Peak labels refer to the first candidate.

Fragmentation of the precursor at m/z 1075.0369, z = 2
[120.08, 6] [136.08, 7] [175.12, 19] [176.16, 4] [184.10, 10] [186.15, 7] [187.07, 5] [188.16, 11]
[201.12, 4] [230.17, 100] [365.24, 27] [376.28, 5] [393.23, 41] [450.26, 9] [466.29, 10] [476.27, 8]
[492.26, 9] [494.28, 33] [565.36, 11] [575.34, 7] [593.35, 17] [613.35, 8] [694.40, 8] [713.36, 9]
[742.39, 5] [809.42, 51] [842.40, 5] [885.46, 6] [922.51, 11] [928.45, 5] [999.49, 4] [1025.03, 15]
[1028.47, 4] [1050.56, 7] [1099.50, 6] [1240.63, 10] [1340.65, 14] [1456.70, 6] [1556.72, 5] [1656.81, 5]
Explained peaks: 120.08 (imm F), 136.08 (imm Y), 175.12 (y1), 187.07 (int GE), 201.12 (int TV), 230.17 (intact tag), 365.24 (a1), 393.23 (b1), 466.29 (a2), 476.27 (b2-H2O), 494.28 (b2), 565.36 (a3), 575.34 (b3-H2O), 593.35 (b3), 694.40 (b4), 713.36 (y4), 809.42 (b5), 842.40 (y5), 922.51 (b6), 1028.47 (y7), 1050.56 (b7), 1099.50 (y8), 1340.65 (y10), 1556.72 (y12)
Putative IDs: {"(tmt)-YTVTDLQAGEEYK(succ)FR": 0.80}
Observed mass: 2148.059 Da

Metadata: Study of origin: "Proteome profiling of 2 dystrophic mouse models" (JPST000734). Taxon: Mus musculus. Conditions of this sample: strain: C57BL/6 background; material: tibialis anterior muscle; health: mixed: healthy and Duchenne muscular dystrophy models; multiplexed genotypes: wild type, mdx, mdx52 (3 mice each); fraction: IEF fraction 18. Digestion: trypsin. Measured on Q Exactive (HCD).